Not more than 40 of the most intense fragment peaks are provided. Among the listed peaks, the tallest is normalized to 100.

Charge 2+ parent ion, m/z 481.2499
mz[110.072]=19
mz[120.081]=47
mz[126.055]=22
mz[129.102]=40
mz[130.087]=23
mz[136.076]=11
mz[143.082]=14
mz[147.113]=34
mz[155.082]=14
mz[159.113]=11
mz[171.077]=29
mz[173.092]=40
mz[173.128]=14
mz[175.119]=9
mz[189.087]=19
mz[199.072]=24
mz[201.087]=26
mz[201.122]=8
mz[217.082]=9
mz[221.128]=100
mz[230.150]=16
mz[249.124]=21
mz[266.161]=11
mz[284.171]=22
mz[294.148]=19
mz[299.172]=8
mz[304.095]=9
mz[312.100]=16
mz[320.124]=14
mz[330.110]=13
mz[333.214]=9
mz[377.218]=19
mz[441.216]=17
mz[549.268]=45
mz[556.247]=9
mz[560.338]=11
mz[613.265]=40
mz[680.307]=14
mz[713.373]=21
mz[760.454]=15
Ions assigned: 147.113 y1, 284.171 y2, 713.373 y6, 249.124 b2, 129.102 y1-H2O, 130.087 y1-NH3, 266.161 y2-H2O, 221.128 a2, 299.172 internal ANI, 110.072 immonium H, 120.081 immonium F
First choice: TFANIMHK
Chance of being right: 90%
Modifications: none; Calculated monoisotopic mass: 960.4851 Da; Intensity explained: 40%; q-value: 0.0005

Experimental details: Proteolysis was carried out with trypsin. Acquisition instrument: Q Exactive.